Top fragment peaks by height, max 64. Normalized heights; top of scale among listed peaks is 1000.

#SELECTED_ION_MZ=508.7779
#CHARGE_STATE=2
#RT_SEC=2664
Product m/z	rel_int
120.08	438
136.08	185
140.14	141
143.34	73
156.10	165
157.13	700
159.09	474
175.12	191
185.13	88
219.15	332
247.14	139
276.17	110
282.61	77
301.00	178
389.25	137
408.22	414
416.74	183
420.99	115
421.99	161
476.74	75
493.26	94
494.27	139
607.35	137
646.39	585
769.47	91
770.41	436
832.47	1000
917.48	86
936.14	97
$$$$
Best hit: VFYLK(+72.02)M(+15.99)K
Chance of being right: 0.65
Close rivals: VFYLKM(+15.99)K(+72.02) (0.25)
The site of the modification is ambiguous.
Interpreted peaks, assuming the first: imm F = 120.08, y5 = 770.41, a2 = 219.15, imm Y = 136.08, y3 = 494.27, b2 = 247.14, y4 = 607.35, y6 = 917.48

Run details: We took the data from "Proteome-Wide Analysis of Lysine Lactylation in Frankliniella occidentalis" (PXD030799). Species sampled: Frankliniella sp. BIOUG14947-G11. Sample conditions: material: whole insect; extract: anti-lactyllysine immunoaffinity enrichment. The protease used was trypsin. Tandem mass spectra were obtained on Q Exactive HF by means of HCD fragmentation.